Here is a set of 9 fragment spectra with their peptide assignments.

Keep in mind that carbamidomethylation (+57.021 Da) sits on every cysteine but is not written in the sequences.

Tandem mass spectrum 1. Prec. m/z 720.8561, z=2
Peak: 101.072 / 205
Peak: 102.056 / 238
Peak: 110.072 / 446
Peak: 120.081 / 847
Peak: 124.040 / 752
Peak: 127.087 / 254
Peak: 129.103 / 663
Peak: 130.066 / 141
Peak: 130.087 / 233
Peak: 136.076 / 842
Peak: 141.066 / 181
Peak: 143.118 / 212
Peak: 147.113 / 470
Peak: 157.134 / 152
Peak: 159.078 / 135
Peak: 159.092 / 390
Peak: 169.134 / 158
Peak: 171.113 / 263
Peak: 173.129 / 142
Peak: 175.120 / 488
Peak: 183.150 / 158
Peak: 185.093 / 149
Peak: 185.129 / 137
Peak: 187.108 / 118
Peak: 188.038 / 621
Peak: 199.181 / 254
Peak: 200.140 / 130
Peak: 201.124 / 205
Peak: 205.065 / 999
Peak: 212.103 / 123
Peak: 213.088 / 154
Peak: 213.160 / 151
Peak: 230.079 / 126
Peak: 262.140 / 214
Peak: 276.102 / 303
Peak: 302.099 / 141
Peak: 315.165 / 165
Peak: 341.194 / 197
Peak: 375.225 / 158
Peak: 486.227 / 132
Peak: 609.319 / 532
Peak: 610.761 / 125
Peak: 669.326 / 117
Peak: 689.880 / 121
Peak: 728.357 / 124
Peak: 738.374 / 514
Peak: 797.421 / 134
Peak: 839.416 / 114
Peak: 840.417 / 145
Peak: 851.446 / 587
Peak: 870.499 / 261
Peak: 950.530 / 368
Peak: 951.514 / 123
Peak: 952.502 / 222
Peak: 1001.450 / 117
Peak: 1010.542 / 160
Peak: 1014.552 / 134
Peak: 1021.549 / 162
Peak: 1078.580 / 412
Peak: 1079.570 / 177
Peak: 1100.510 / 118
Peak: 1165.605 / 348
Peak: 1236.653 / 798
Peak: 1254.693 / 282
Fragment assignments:
- 102.056: immonium E
- 120.081: immonium F
- 129.103: y1-H2O
- 130.087: y1-NH3
- 141.066: b2-CH4SO
- 147.113: y1
- 205.065: b2
- 212.103: b3-CH4SO
- 262.140: y2
- 276.102: b3
- 315.165: int SGAV
- 375.225: y3
- 609.319: y5
- 738.374: y6
- 851.446: y7
- 950.530: y8
- 1021.549: y9
- 1078.580: y10
- 1165.605: y11
- 1236.653: y12
Best candidate: GM[+15.9949]ASGAVIESFLDK, secure
Modified residues: oxidation on M2 | Monoisotopic mass: 1439.6966 Da | Precursor mass error: +0.7 ppm | Precursor neutral mass: 1439.698 Da

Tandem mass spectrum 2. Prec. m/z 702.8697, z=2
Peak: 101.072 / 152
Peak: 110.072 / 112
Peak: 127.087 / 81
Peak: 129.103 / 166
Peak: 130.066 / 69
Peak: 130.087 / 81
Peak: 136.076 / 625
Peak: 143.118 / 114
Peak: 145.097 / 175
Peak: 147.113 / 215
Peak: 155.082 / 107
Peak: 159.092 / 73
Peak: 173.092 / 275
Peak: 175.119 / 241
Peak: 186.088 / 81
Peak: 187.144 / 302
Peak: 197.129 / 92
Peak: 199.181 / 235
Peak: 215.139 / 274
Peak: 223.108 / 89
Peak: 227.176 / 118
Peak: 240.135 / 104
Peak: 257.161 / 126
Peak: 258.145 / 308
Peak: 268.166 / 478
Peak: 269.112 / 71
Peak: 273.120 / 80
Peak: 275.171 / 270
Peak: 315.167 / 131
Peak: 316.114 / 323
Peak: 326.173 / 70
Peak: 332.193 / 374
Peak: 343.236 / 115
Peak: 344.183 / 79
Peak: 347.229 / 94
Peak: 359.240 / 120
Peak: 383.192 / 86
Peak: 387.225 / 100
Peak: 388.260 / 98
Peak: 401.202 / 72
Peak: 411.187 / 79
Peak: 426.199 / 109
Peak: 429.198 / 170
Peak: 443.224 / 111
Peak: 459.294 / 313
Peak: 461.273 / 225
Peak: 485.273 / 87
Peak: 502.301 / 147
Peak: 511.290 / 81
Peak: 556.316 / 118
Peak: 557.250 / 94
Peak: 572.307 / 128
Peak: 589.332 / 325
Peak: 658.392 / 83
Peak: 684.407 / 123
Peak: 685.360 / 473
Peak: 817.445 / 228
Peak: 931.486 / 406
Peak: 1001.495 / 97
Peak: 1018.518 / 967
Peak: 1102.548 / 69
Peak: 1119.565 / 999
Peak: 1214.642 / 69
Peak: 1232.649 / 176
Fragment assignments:
- 101.072: immonium Q
- 129.103: y1-H2O
- 130.087: y1-NH3
- 145.097: a2
- 147.113: y1
- 155.082: b2-H2O
- 173.092: b2
- 187.144: int TL-CO
- 197.129: int TL-H2O
- 215.139: int TL
- 268.166: b3-H2O
- 315.167: int NSL
- 347.229: y3
- 387.225: b4
- 443.224: int LQNS
- 461.273: y4
- 572.307: y5-NH3
- 589.332: y5
- 684.407: y6-H2O
- 817.445: y7
- 931.486: y8
- 1001.495: y9-NH3
- 1018.518: y9
- 1102.548: y10-NH3
- 1119.565: y10
- 1214.642: y11-H2O
- 1232.649: y11
Best candidate: ATLTSNDLQNSLK, secure
Modified residues: none | Monoisotopic mass: 1403.7256 Da | Precursor mass error: -0.6 ppm | Precursor neutral mass: 1403.725 Da

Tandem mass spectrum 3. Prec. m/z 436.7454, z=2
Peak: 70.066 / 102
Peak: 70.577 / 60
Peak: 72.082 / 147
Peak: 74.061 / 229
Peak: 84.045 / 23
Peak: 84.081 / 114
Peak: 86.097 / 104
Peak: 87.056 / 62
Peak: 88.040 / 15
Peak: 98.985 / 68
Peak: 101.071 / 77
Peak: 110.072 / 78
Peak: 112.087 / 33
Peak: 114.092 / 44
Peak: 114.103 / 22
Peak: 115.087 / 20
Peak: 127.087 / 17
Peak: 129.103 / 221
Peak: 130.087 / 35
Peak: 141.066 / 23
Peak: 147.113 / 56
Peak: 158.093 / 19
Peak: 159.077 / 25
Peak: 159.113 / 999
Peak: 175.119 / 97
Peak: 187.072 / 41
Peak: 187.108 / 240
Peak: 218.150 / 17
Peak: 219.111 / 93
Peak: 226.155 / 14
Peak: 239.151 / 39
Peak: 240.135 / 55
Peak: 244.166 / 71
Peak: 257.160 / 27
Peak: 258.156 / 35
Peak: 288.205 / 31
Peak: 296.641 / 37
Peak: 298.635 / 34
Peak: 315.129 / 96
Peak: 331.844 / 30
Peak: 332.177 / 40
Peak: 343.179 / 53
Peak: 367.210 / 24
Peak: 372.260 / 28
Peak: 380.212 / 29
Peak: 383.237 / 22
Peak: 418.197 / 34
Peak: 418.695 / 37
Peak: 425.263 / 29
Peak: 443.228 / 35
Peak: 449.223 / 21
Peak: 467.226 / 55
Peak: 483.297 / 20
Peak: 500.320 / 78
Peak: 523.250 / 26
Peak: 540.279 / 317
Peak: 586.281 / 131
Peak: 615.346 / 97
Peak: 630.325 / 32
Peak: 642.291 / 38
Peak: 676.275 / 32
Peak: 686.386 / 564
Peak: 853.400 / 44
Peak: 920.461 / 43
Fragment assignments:
- 70.066: immonium P
- 72.082: immonium V
- 84.045: immonium Q-NH3
- 84.081: immonium K-NH3
- 88.040: immonium D
- 101.071: immonium Q
- 129.103: y1-H2O
- 130.087: y1-NH3
- 147.113: y1
- 159.077: int AD-CO
- 159.113: a2
- 187.072: int AD
- 187.108: b2
- 226.155: y2-H2O
- 240.135: b3-H2O
- 244.166: y2
- 257.160: int QK
- 315.129: int ADQ
- 372.260: y3
- 443.228: int ADQK
- 483.297: y4-NH3
- 500.320: y4
- 615.346: y5
- 686.386: y6
Best candidate: SVADQKPK, secure
Modified residues: none | Monoisotopic mass: 871.4763 Da | Precursor mass error: -0.1 ppm | Precursor neutral mass: 871.476 Da

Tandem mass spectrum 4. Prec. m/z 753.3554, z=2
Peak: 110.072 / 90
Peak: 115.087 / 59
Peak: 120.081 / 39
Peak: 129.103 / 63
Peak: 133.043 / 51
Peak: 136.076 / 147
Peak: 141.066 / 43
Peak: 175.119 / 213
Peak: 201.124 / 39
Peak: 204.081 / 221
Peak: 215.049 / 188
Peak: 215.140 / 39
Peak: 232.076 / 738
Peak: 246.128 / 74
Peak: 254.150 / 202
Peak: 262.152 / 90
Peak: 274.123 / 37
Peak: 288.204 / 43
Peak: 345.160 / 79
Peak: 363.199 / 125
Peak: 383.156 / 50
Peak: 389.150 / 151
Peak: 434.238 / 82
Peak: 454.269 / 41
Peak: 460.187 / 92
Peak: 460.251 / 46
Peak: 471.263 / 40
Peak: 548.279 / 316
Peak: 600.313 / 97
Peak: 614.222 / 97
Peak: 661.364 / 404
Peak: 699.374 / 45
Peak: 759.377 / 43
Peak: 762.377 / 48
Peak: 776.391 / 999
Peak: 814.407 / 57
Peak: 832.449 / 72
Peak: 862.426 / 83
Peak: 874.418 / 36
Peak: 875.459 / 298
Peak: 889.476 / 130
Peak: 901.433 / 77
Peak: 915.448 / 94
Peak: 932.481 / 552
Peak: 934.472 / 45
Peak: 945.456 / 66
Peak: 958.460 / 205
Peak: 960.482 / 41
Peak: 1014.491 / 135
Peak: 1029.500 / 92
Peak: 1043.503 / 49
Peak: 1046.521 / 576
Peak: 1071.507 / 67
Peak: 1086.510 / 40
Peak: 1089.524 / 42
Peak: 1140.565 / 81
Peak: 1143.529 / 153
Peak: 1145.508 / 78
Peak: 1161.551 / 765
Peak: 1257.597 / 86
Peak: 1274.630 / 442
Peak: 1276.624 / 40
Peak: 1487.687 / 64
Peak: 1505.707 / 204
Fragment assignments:
- 133.043: immonium C(cam)
- 175.119: y1
- 204.081: a2
- 232.076: b2
- 246.128: int CL-CO
- 262.152: y2
- 274.123: int CL
- 345.160: b3
- 363.199: y3
- 389.150: int CLD
- 434.238: y4
- 460.187: b4
- 548.279: y5
- 614.222: b6-NH3
- 661.364: y6
- 776.391: y7
- 875.459: y8
- 915.448: y9-NH3
- 932.481: y9
- 1029.500: y10-NH3
- 1046.521: y10
- 1161.551: y11
- 1274.630: y12
- 1505.707: precursor
Best candidate: ACLDNGVDINATSR, secure
Modified residues: only the fixed ones | Monoisotopic mass: 1504.6940 Da | Precursor mass error: +1.5 ppm | Precursor neutral mass: 1504.696 Da

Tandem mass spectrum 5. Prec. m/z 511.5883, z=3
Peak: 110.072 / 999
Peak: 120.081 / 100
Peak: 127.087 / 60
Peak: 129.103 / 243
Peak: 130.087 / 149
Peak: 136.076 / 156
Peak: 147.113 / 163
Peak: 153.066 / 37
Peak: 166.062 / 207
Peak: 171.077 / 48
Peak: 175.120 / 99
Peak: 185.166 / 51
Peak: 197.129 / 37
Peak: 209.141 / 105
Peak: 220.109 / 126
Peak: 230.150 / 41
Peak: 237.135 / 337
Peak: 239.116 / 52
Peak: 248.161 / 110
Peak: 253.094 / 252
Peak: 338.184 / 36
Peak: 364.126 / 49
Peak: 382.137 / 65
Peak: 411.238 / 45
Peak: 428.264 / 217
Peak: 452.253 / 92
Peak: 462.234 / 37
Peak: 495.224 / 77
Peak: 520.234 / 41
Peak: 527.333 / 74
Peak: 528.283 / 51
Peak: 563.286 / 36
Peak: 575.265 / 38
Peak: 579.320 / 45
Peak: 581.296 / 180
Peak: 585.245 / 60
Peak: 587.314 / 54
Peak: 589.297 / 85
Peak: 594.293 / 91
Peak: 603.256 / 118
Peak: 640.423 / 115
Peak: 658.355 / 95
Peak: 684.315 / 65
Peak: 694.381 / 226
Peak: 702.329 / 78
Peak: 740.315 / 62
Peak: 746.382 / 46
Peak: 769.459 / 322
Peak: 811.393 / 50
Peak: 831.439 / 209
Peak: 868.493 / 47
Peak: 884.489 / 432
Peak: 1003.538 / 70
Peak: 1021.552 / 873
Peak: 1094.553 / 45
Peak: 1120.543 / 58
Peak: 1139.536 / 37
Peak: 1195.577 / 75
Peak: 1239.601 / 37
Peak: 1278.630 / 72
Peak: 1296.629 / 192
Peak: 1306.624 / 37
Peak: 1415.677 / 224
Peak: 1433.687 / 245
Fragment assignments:
- 110.072: immonium H
- 120.081: immonium F
- 129.103: y1-H2O
- 130.087: y1-NH3
- 136.076: immonium Y
- 147.113: y1
- 209.141: a2
- 230.150: y2-H2O
- 237.135: b2
- 239.116: int HT
- 248.161: y2
- 338.184: b3
- 452.253: y4
- 563.286: y5-H2O
- 581.296: y5
- 684.315: b6-H2O
- 694.381: y6
- 702.329: b6
- 831.439: y7
- 1195.577: y10
- 1296.629: y11
- 1415.677: y12-H2O
- 1433.687: y12
Best candidate: VHTSNYHIEGFTK, secure
Modified residues: none | Monoisotopic mass: 1531.7419 Da | Precursor mass error: +0.7 ppm | Precursor neutral mass: 1531.743 Da

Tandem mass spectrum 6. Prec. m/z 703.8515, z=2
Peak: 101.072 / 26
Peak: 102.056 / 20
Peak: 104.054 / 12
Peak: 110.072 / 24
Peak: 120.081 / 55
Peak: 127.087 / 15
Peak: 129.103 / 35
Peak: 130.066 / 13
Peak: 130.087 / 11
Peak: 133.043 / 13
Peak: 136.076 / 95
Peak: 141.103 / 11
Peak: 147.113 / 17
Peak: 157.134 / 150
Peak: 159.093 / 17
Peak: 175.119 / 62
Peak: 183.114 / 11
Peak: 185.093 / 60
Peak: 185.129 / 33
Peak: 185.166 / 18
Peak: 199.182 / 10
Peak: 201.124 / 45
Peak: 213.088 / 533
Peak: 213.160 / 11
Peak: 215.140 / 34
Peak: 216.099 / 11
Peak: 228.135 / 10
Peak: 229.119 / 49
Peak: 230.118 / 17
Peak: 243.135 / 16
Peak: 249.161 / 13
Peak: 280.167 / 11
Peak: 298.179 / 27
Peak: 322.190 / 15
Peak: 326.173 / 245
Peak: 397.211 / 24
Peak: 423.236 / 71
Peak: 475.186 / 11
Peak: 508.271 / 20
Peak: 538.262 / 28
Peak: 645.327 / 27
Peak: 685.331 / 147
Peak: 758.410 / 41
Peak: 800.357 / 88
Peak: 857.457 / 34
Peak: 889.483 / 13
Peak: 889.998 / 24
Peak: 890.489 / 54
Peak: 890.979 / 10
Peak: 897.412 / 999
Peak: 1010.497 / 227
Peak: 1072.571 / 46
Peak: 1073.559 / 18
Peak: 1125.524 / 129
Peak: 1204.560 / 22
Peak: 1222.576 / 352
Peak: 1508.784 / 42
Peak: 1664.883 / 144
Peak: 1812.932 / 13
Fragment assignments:
- 120.081: immonium F
- 157.134: a2
- 175.119: y1
- 185.093: int PD-CO
- 185.129: b2
- 201.124: int DL-CO
- 213.088: int PD
- 229.119: int DL
- 322.190: y2
- 326.173: int IPD
- 397.211: b4
- 423.236: y3
- 475.186: int PDFD
- 538.262: y4
- 685.331: y5
- 800.357: y6
- 897.412: y7
- 1010.497: y8
- 1125.524: y9
- 1204.560: y10-H2O
- 1222.576: y10
Best candidate: AIPDLPDFDTFR, secure
Modified residues: none | Monoisotopic mass: 1405.6878 Da | Precursor mass error: +0.5 ppm | Precursor neutral mass: 1405.688 Da

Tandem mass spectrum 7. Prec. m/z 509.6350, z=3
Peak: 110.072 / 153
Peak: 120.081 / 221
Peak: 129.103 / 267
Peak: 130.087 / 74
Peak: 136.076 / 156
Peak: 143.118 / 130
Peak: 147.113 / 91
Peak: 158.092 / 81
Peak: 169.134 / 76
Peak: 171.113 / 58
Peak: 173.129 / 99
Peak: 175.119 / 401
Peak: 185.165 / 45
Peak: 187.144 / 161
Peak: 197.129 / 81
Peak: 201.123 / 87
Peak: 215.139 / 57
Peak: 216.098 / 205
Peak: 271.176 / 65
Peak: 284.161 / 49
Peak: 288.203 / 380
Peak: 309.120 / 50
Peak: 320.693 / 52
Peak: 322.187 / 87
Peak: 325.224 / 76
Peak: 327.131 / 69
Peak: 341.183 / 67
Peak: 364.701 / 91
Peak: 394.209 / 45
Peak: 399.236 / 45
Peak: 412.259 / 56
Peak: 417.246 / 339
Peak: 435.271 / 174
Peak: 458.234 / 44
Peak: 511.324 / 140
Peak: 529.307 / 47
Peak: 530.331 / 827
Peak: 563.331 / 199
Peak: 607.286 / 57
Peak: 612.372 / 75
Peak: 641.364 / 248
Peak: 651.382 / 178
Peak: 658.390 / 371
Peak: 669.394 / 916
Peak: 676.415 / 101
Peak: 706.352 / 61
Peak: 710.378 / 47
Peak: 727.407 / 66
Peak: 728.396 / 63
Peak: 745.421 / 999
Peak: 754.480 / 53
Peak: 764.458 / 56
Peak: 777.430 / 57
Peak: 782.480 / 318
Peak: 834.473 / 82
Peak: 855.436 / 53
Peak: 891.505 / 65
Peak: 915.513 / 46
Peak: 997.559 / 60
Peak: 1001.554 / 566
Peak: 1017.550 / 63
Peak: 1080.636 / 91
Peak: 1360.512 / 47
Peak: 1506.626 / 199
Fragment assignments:
- 143.118: int GI-CO
- 158.092: y1-NH3
- 169.134: int PV-CO
- 171.113: int GI
- 173.129: int VT-CO
- 175.119: y1
- 197.129: int PV
- 201.123: int VT
- 216.098: int SQ
- 271.176: y2-NH3
- 284.161: int PVS
- 288.203: y2
- 320.693: y5-H2O++
- 325.224: b3
- 364.701: y6-NH3++
- 399.236: y3-H2O
- 412.259: b4
- 417.246: y3
- 511.324: b5
- 530.331: y4
- 612.372: b6
- 641.364: y5-NH3
- 651.382: y12++
- 658.390: y5
- 669.394: b7
- 727.407: y6-H2O
- 728.396: y6-NH3
- 745.421: y6
- 754.480: a8
- 782.480: b8
Best candidate: KPVSVTGISQLELR, secure
Modified residues: none | Monoisotopic mass: 1525.8828 Da | Precursor mass error: +0.2 ppm | Precursor neutral mass: 1525.883 Da

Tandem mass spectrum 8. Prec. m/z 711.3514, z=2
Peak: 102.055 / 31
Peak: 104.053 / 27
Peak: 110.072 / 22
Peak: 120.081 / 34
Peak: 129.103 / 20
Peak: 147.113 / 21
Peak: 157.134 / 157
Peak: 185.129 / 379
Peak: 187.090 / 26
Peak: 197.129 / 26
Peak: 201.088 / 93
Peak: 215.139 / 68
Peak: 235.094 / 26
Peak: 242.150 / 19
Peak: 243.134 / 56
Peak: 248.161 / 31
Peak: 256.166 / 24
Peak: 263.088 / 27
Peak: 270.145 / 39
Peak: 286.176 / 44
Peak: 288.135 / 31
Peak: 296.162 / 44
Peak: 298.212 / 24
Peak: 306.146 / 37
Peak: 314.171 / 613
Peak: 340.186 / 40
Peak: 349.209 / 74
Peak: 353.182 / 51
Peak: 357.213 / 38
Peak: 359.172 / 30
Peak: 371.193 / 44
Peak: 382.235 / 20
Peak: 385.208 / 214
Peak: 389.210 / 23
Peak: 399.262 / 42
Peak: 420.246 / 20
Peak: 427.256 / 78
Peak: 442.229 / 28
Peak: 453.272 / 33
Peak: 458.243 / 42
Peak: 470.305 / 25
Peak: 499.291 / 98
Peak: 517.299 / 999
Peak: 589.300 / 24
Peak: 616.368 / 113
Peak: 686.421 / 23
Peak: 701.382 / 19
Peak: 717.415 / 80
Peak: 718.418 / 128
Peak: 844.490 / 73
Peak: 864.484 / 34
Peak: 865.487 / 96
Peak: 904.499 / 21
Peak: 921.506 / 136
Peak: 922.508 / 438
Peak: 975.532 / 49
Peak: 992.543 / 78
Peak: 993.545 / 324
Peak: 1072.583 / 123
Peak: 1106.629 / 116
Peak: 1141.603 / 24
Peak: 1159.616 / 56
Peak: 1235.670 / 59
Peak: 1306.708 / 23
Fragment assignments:
- 102.055: immonium E
- 104.053: immonium M
- 235.094: a2
- 263.088: b2
- 686.421: y6
- 844.490: y8
- 975.532: y9
- 1072.583: y10
- 1141.603: y11-H2O
- 1159.616: y11
Best candidate: MMSPMSAEAIVVR, probable
Modified residues: none | Monoisotopic mass: 1420.6877 Da | Precursor mass error: +0.4 ppm | Precursor neutral mass: 1420.688 Da

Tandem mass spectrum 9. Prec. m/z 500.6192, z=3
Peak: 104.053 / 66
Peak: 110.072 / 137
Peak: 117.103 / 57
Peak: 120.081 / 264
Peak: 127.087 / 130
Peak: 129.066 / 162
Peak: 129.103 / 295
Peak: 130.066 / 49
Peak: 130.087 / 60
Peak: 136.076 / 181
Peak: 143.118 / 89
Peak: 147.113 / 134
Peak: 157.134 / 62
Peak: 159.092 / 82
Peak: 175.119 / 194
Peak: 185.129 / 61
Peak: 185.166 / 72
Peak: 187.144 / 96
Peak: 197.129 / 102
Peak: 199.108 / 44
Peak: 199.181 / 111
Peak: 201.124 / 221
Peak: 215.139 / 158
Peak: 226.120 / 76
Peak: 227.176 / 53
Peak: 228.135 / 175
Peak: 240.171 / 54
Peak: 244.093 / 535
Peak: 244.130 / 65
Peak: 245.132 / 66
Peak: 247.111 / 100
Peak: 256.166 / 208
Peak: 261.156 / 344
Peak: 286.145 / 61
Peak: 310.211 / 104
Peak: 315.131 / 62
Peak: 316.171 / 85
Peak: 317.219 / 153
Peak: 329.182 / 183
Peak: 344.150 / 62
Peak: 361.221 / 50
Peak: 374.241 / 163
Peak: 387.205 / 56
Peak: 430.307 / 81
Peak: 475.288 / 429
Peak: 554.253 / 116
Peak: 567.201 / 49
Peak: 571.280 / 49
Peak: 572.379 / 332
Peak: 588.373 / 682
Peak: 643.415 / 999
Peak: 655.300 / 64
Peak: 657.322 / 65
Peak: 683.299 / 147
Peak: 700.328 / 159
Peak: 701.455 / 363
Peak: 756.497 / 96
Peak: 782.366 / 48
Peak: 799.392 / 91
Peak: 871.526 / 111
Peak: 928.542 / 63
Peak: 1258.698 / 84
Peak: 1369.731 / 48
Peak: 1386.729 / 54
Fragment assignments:
- 129.103: y1-H2O
- 130.087: y1-NH3
- 147.113: y1
- 201.124: y2-NH3
- 286.145: b3
- 329.182: int EKA
- 475.288: y4
- 588.373: y5
- 701.455: y6
- 782.366: b7-NH3
- 799.392: b7
Best candidate: EGVEDRLILEKAK, probable
Modified residues: none | Monoisotopic mass: 1498.8355 Da | Precursor mass error: +0.2 ppm | Precursor neutral mass: 1498.836 Da

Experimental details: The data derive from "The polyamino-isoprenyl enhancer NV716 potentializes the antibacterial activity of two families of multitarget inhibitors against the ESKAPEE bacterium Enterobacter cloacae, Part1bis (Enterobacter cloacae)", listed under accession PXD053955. Source species: Enterobacter cloacae. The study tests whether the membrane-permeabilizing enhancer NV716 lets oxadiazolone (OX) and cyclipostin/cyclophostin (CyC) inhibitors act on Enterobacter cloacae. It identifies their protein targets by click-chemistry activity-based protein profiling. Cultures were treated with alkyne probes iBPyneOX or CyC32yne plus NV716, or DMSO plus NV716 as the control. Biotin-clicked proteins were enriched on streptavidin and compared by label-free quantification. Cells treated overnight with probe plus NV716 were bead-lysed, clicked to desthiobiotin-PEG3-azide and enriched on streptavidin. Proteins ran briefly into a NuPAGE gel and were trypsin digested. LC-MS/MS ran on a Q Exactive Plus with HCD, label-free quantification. The peptides come from proteins digested with trypsin. Instrument = Q Exactive Plus. These are deconvoluted peaks, so an ion of higher charge, the precursor included, can appear at its 1+ m/z.